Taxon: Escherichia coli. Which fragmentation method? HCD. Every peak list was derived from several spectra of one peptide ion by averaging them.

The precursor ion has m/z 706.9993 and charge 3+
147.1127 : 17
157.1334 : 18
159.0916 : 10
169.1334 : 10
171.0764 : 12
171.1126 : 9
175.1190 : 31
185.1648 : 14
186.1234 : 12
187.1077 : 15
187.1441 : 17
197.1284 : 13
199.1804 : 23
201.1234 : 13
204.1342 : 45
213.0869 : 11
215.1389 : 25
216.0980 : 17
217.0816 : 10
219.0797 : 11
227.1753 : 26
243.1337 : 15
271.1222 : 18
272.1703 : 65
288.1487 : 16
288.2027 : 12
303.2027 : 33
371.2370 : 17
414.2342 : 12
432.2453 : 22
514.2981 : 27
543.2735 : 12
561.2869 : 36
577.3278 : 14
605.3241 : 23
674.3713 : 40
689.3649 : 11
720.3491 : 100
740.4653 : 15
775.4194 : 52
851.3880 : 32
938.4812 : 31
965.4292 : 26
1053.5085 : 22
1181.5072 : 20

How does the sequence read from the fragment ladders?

At charge 3+, a precursor m/z of 706.9993 gives a neutral mass of 2117.976 Da.

Take water plus a proton (19.018) as the start and read the y series from the C-terminus:
y1 147.1127: +128.0949 = K
y2 204.1342: +57.0215 = G
y3 303.2027: +99.0685 = V
y4 432.2453: +129.0426 = E
y5 561.2869: +129.0416 = E
y6 674.3713: +113.0844 = L/I
y7 775.4194: +101.0481 = T
y8 938.4812: +163.0618 = Y
y9 1053.5085: +115.0273 = D
From: last y ion; to: whole peptide (MH+); difference: 1065.47 = an unread stretch

From a start of one proton (1.007), the b ions read from the N-terminal end:
b2 288.1487: +287.1414 = maybe M + R, or T + W; order not shown
b(n) 605.3241: +317.1754 = an unread stretch
b(n) 720.3491: +115.0250 = D
b(n) 851.3880: +131.0389 = M
b(n) 965.4292: +114.0412 = N
b(n) 1181.5072: +216.0780 = maybe C + L/I, or D + T, or E + S; order not shown

Between the cleavages of b 965.4292 and y 1053.5085, by the precursor mass: 101.05 = T

These steps get as far as <287.1414><317.1754>DMNTDYTLEEVGK, leaving the gaps open. Mass does not tell L from I, so L stands for either.

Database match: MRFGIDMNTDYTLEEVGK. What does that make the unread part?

Gap 287.1414 -> MR (287.142)
Gap 317.1754 -> FGI (317.174)
The peptide's calculated mass is 2117.976 Da.

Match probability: 0.99
Marked peaks:
m/z 147.1127: y1
m/z 171.1126: GI internal
m/z 186.1234: y2-18
m/z 187.1077: y2-17
m/z 187.1441: TL-28 internal
m/z 197.1284: TL-18 internal
m/z 204.1342: y2
m/z 215.1389: TL internal
m/z 216.0980: NT internal
m/z 217.0816: TD internal
m/z 243.1337: LE internal
m/z 271.1222: b2-17
m/z 288.1487: b2
m/z 303.2027: y3
m/z 414.2342: y4-18
m/z 432.2453: y4
m/z 543.2735: y5-18
m/z 561.2869: y5
m/z 577.3278: a5
m/z 605.3241: b5
m/z 674.3713: y6
m/z 720.3491: b6
m/z 775.4194: y7
m/z 851.3880: b7
m/z 938.4812: y8
m/z 965.4292: b8
m/z 1053.5085: y9
m/z 1181.5072: b10